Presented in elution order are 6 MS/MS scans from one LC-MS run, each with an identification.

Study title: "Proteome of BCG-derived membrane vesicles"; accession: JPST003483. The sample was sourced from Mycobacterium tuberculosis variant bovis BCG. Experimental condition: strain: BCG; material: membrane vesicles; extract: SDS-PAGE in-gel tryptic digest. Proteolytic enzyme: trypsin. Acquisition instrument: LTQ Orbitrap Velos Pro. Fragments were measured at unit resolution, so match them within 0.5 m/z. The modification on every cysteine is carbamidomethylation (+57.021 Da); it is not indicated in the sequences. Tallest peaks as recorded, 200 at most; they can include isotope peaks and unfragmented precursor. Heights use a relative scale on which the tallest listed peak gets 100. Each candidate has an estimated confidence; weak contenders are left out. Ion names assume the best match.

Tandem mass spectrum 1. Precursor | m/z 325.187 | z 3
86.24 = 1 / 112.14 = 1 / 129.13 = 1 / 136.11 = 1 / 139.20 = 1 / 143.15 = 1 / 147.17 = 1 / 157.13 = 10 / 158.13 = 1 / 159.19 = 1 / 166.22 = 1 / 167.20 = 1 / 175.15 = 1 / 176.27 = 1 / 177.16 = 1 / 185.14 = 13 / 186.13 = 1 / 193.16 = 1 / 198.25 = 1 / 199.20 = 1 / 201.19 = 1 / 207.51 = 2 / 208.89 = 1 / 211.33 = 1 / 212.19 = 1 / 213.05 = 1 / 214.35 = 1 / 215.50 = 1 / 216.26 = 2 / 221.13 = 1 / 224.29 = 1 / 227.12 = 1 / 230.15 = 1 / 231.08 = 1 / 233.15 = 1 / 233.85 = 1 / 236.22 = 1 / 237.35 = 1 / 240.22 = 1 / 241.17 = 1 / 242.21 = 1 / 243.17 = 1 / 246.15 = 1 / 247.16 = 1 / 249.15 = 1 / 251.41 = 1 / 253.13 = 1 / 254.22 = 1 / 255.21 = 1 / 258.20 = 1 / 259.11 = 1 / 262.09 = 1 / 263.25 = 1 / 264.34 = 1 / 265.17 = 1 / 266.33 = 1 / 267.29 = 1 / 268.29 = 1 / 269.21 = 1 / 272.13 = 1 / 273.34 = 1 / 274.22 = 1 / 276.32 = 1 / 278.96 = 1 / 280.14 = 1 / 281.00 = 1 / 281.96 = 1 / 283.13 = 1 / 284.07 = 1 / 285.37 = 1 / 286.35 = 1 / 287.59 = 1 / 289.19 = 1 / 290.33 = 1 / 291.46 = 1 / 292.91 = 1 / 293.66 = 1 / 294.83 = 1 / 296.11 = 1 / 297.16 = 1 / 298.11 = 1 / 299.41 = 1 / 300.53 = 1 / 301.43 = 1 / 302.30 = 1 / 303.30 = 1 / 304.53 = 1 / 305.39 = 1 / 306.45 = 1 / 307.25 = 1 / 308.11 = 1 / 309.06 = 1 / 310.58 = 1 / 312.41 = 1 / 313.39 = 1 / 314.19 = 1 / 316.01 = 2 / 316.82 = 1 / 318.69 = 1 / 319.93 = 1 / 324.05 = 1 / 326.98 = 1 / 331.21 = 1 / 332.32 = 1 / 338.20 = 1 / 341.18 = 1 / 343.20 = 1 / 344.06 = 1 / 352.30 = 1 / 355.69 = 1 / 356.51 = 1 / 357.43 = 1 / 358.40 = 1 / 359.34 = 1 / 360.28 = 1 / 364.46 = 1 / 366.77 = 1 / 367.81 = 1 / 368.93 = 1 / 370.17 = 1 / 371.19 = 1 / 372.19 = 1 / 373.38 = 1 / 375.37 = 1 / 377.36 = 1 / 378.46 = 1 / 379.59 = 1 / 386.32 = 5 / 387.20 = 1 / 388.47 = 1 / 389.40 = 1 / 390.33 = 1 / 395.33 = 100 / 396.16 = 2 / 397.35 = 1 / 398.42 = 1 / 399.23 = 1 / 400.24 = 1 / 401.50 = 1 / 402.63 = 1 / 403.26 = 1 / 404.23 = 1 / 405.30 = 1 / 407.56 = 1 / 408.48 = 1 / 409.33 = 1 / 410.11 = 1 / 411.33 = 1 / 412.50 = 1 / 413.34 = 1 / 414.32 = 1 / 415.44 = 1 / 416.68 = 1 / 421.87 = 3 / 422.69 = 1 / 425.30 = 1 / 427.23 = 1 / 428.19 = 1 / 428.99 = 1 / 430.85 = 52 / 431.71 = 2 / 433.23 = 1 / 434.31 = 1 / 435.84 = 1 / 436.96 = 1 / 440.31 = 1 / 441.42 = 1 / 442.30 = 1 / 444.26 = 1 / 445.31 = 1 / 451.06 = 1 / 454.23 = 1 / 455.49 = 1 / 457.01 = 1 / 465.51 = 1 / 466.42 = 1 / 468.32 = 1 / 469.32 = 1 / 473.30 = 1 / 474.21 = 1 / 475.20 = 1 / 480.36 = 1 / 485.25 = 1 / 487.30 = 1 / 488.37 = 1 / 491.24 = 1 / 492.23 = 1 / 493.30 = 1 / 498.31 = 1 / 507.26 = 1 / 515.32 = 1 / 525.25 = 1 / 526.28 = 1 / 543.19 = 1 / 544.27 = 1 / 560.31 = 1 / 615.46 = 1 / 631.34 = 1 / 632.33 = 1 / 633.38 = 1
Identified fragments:
157.13,a2+ or y1-H2O+
185.14,b2+
316.01,y5++
395.33,y7++
421.87,y8-H2O++
430.85,y8++
Interpretation: LAGTAEQKR
P(correct): 90%
Protein's organism: Mycobacterium tuberculosis

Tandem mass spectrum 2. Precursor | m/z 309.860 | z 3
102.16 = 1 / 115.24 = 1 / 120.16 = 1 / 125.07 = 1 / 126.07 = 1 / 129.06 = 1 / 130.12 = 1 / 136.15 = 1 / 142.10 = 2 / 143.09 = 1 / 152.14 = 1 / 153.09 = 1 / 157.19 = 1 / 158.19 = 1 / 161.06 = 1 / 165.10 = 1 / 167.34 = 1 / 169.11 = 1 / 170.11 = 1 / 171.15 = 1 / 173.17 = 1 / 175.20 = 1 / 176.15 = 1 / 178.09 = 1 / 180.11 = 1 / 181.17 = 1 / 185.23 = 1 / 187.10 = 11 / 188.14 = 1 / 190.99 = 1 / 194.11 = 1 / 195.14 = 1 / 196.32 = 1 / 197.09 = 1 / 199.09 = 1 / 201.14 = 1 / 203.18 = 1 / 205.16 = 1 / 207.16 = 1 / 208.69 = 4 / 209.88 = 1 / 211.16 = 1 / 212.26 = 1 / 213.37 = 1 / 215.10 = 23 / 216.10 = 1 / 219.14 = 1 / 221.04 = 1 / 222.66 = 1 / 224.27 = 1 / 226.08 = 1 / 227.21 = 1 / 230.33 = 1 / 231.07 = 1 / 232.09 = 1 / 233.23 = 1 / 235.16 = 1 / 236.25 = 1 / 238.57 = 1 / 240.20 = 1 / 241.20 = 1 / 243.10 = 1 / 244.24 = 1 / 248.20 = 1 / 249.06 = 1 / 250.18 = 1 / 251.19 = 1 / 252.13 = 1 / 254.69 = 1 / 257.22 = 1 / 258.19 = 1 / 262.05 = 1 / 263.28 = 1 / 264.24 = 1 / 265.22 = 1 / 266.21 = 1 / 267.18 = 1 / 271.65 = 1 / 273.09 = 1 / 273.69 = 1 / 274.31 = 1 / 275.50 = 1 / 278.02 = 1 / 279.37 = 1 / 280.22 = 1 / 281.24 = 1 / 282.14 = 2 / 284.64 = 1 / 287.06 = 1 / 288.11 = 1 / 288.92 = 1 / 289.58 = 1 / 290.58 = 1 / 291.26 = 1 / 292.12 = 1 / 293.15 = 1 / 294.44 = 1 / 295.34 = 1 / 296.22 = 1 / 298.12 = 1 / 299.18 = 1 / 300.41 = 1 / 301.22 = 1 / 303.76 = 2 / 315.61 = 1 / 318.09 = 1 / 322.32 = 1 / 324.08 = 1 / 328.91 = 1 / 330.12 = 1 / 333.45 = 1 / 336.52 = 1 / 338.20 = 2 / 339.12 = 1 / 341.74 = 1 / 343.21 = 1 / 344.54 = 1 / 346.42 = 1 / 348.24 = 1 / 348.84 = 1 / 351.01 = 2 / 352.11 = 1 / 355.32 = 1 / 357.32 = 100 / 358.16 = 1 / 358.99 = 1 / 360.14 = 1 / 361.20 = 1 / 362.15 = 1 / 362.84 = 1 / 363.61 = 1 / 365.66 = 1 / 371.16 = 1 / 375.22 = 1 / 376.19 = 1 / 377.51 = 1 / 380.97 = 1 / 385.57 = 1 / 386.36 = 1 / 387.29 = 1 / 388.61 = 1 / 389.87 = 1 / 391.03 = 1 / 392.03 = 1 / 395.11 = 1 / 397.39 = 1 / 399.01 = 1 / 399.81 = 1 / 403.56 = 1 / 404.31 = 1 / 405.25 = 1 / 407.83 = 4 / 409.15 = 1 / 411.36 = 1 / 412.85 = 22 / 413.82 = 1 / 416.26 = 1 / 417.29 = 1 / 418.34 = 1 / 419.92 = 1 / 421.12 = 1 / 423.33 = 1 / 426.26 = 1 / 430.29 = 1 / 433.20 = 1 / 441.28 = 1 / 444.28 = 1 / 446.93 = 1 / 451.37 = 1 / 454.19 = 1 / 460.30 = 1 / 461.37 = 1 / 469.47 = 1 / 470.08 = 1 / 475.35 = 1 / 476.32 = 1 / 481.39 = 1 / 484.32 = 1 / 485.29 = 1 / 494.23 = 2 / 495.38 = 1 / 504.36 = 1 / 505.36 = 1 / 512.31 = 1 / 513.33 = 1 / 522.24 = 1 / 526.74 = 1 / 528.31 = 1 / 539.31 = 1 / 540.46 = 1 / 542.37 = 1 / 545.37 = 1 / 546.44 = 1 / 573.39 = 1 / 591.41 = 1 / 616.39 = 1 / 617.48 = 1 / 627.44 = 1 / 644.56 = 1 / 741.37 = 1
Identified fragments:
187.10,a2+
208.69,y3++
215.10,b2+
357.32,y6++
407.83,y7++
Interpretation: LTPAEIKR
P(correct): 90%

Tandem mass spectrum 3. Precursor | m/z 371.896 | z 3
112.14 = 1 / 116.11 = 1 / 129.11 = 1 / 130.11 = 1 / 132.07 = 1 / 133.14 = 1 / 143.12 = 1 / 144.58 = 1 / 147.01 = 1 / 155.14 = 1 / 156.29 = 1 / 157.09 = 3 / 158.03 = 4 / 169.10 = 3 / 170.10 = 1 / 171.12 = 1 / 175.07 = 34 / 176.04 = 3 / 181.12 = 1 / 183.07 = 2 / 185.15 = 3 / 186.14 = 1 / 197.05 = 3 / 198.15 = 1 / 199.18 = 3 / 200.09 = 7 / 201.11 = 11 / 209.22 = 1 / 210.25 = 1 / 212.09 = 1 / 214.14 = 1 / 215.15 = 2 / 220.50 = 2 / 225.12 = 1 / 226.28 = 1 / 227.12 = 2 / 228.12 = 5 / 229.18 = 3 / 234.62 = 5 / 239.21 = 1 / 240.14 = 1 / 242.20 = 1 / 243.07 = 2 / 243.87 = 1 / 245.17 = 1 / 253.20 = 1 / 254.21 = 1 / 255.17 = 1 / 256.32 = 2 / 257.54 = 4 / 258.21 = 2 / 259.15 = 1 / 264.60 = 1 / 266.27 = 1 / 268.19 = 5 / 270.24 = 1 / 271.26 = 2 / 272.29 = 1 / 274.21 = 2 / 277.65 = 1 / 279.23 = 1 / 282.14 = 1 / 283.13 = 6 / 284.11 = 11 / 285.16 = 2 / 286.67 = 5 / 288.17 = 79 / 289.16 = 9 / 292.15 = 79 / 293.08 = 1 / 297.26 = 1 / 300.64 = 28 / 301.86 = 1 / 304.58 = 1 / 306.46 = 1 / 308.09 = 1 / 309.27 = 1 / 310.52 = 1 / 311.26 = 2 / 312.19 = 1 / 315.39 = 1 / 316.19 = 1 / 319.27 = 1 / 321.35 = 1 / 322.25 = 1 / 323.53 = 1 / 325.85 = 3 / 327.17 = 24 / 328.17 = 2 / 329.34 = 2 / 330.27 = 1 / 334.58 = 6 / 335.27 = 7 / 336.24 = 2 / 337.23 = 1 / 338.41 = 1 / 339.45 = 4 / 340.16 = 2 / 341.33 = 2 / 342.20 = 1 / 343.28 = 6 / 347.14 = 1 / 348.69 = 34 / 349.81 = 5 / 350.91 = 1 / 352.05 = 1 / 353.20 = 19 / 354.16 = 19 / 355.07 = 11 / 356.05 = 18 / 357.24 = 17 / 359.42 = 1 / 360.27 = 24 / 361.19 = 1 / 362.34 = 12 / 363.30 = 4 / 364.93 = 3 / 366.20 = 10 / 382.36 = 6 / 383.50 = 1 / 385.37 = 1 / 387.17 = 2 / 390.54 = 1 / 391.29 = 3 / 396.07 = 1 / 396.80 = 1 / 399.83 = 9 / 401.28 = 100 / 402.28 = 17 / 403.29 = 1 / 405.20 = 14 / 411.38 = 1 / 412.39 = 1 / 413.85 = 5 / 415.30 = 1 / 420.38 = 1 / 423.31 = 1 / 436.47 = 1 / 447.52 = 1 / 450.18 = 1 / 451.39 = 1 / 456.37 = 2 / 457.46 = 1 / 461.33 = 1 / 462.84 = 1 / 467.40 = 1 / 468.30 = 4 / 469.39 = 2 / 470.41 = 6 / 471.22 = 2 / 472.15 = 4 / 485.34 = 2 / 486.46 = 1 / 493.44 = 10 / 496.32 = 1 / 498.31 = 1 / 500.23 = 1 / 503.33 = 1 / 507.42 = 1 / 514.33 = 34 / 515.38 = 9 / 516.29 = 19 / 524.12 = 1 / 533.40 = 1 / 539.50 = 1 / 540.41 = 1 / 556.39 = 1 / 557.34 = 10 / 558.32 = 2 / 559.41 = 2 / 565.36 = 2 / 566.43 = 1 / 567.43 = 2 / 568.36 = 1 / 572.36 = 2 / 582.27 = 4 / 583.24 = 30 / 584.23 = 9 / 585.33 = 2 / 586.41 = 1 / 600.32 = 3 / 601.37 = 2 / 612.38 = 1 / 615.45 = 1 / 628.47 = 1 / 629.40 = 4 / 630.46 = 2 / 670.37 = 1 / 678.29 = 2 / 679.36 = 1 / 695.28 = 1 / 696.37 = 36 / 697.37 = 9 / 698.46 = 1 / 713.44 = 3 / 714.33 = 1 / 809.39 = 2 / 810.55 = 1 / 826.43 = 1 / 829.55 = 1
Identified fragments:
157.09,y1-H2O+
158.03,y1-NH3+
175.07,y1+
201.11,y3++ or b5+++
268.19,b2-NH3+
288.17,y2+
292.15,b5-H2O++ or b5-NH3++
300.64,b5++
348.69,b6-H2O++ or b6-NH3++
366.20,precursor-H2O+++
401.28,y3+
402.28,y3+ isotope
405.20,b7-NH3++ or b7-H2O++
413.85,b7++
470.41,b8++
493.44,y8++
514.33,y4+
515.38,y4+ isotope
582.27,b5-H2O+
600.32,b5+
629.40,y5+
630.46,y5+ isotope
713.44,b6+
714.33,b6+ isotope
Interpretation: KRAEDLLIR
P(correct): 99%
Protein's organism: Mycobacterium tuberculosis

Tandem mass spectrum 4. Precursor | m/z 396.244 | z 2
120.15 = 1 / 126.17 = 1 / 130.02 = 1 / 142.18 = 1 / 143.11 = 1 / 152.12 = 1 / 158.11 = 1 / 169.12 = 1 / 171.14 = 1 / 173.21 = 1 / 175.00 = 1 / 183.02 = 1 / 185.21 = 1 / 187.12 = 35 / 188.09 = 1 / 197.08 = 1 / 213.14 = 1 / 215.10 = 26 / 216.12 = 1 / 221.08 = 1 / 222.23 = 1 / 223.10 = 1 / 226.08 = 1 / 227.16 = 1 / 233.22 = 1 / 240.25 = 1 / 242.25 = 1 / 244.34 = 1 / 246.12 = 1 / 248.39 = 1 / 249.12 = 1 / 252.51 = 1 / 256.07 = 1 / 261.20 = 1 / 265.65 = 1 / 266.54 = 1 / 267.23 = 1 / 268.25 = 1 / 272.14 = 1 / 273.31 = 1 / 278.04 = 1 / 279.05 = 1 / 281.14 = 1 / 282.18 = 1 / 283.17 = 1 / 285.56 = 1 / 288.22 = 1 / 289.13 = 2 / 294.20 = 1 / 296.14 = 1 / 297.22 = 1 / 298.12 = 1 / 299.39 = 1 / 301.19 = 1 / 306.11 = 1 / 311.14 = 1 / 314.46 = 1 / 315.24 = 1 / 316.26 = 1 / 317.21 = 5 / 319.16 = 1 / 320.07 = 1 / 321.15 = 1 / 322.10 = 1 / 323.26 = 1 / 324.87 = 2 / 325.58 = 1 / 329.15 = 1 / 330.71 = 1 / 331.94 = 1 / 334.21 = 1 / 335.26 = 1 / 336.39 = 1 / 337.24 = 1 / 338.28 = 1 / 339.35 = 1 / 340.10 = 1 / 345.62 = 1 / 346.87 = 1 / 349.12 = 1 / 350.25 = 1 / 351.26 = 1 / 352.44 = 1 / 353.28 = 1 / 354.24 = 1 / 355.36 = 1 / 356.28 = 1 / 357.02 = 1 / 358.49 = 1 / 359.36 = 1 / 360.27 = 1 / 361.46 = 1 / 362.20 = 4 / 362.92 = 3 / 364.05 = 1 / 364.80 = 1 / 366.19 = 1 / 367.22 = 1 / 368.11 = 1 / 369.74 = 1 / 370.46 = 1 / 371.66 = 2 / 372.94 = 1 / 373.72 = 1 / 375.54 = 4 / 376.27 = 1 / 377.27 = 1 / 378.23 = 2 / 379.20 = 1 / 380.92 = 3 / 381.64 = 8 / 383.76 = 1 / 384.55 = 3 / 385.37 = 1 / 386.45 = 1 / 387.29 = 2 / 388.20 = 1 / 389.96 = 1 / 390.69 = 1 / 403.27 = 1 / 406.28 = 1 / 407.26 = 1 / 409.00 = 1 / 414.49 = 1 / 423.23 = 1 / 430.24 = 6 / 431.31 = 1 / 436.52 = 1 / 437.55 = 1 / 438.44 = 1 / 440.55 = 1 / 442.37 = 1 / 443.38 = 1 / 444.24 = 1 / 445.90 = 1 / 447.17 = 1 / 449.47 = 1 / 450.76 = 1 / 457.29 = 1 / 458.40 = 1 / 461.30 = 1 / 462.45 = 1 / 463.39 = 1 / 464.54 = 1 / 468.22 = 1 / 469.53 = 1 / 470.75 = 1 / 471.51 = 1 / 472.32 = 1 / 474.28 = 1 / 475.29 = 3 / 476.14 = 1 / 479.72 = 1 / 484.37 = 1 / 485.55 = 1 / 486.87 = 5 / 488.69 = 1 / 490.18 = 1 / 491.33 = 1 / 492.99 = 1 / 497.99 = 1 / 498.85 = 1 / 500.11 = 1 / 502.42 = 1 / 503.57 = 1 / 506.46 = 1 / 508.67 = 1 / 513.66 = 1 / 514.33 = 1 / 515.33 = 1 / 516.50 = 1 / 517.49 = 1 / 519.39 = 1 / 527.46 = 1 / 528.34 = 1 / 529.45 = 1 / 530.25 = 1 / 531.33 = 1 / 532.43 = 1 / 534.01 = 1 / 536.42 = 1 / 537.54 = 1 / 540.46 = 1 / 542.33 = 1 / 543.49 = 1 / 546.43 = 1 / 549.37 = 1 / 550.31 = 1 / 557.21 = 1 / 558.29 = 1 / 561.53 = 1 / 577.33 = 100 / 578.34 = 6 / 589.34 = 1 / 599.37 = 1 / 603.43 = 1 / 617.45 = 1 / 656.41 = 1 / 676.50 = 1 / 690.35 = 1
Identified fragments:
187.12,a2+
215.10,b2+
317.21,y3+
362.20,b3+
387.29,precursor-H2O++
430.24,y4+
431.31,y4+ isotope
475.29,b4+
476.14,b4+ isotope
577.33,y5+
578.34,y5+ isotope
Interpretation: TIFLAAR
P(correct): 99%

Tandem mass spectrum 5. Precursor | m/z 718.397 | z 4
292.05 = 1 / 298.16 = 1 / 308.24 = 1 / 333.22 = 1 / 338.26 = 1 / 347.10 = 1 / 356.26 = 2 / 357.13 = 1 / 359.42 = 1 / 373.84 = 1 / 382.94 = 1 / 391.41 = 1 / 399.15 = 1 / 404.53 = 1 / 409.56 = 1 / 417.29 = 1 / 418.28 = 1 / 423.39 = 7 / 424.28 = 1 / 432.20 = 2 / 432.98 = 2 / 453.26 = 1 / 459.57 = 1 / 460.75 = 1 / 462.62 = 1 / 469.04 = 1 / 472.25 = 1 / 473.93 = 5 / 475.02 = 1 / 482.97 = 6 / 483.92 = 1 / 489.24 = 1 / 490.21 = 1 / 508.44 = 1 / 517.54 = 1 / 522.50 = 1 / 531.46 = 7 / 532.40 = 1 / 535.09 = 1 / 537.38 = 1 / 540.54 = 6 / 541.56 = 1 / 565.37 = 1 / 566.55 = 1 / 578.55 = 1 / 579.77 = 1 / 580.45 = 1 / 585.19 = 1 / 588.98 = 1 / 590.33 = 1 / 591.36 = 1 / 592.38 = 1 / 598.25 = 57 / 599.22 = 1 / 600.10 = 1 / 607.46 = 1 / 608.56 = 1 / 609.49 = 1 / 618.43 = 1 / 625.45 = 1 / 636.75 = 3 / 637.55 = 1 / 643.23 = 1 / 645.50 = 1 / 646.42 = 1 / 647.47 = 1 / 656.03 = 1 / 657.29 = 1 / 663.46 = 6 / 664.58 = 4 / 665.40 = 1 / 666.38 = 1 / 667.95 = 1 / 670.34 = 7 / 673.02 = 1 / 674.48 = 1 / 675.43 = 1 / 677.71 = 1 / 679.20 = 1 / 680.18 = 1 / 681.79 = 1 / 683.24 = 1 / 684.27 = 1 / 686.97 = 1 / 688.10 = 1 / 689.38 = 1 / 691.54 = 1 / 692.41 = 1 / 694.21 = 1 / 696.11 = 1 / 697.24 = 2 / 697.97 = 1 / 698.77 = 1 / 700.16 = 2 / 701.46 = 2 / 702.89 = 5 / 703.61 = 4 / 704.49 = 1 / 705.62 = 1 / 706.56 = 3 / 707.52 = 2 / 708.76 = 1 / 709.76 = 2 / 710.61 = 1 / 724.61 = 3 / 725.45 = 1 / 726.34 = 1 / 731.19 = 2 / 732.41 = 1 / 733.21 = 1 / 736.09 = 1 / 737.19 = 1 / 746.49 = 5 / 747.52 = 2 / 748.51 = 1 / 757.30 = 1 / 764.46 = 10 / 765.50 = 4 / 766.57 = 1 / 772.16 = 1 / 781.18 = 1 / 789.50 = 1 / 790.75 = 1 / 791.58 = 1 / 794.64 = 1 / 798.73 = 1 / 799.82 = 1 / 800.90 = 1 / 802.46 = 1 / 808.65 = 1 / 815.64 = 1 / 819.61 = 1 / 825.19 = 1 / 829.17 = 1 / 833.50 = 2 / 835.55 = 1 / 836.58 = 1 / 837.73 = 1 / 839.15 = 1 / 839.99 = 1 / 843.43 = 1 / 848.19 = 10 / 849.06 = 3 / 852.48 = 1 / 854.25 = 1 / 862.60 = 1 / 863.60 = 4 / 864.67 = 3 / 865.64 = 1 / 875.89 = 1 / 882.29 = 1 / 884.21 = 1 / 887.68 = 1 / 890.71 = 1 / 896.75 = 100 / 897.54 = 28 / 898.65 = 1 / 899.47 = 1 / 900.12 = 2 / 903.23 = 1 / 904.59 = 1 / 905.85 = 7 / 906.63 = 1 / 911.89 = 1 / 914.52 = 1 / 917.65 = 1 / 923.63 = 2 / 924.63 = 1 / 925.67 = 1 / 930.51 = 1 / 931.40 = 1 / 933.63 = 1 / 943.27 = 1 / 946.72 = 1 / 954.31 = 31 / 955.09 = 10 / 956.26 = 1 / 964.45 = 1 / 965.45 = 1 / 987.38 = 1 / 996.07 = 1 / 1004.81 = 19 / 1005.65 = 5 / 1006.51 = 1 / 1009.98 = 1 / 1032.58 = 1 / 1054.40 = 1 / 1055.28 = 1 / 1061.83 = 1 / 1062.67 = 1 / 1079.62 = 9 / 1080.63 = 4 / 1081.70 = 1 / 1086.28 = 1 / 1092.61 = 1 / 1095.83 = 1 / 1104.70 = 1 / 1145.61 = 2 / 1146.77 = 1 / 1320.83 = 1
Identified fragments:
432.20,b9++
482.97,b10++
540.54,b11++
598.25,y16+++
663.46,b7+
670.34,y18+++
706.56,y12++
724.61,b21+++
746.49,b8-H2O+
747.52,b8-H2O+ isotope
764.46,b8+
765.50,b8+ isotope
848.19,y15++
863.60,b9+
896.75,y16++
905.85,y25+++
954.31,y17++
1004.81,y18++
1079.62,b11+
1080.63,b11+ isotope
Interpretation: GVAKPPITVTDPPADVVIERDVEVPTR
P(correct): 90%
Protein's organism: Mycobacterium tuberculosis

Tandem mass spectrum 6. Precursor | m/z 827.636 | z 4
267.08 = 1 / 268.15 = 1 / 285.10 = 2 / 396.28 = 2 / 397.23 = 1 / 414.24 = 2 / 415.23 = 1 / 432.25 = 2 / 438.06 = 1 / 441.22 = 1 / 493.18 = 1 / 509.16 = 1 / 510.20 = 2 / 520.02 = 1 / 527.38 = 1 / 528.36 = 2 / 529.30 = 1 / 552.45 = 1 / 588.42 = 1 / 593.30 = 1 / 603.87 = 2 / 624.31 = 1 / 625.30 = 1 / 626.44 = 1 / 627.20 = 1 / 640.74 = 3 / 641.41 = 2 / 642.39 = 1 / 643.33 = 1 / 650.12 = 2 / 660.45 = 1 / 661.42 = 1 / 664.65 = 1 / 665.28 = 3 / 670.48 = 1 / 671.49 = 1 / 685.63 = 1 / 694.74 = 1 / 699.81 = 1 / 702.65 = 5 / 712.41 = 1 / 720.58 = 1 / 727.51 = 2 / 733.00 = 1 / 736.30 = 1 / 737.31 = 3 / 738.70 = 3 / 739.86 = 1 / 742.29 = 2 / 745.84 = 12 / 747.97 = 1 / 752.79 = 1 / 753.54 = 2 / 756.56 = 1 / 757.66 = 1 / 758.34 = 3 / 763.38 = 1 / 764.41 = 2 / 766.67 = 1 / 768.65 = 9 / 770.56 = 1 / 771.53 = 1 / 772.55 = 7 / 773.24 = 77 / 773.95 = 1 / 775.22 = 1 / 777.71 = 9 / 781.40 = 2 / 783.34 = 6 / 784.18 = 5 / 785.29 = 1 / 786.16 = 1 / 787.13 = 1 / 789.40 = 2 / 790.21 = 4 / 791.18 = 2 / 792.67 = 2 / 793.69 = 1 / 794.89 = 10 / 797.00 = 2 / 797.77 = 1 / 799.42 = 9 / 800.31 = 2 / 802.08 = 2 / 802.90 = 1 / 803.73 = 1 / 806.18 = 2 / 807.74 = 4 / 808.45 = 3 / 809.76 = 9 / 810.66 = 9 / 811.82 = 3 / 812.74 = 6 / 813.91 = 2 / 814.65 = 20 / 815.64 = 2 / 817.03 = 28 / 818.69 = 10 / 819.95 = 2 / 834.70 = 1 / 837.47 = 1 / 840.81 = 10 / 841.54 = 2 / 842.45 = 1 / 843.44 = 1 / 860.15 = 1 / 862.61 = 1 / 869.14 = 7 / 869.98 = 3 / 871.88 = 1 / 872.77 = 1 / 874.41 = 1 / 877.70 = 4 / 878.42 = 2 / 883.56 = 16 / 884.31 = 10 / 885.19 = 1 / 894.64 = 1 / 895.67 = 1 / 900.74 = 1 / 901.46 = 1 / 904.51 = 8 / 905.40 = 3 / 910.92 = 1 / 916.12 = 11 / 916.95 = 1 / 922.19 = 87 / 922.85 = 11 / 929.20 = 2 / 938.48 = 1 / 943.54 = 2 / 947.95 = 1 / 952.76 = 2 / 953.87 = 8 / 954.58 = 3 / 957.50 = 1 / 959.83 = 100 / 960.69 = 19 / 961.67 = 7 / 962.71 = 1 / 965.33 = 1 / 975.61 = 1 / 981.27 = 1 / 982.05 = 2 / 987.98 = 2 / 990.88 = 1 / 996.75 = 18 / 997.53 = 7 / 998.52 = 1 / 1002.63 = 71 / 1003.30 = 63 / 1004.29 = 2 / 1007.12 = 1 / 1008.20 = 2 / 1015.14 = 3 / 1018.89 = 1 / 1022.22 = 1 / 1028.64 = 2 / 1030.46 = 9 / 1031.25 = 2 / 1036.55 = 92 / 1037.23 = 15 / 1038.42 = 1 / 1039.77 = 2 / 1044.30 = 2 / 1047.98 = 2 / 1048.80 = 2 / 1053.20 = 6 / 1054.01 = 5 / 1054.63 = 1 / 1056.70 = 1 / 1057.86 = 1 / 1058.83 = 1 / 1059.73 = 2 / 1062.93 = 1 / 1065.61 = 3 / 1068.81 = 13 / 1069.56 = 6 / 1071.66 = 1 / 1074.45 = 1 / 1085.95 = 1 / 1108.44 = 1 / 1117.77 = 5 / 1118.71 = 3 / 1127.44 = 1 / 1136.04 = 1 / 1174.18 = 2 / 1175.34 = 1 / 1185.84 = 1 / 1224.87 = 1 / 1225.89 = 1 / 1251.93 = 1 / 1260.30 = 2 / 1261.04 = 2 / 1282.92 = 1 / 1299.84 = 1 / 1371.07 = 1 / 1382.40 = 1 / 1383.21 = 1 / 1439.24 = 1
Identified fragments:
285.10,b3-H2O+
414.24,b4-H2O+
737.31,y6+
789.40,b7+
817.03,y21+++
818.69,y13++
840.81,y22+++
869.14,y14++
883.56,y23+++
904.51,y15++
922.19,y24+++
959.83,y25+++
996.75,y17++ or y26-H2O+++
1002.63,y26+++
1036.55,y27+++
1037.23,y8+
1038.42,y8+ isotope
1053.20,y18++
1117.77,y19++
1260.30,y22++
Interpretation: NSTELDEATLELALATCSHTLYHPM[Oxidation]GTCR
P(correct): 99%
Protein's organism: Mycobacterium tuberculosis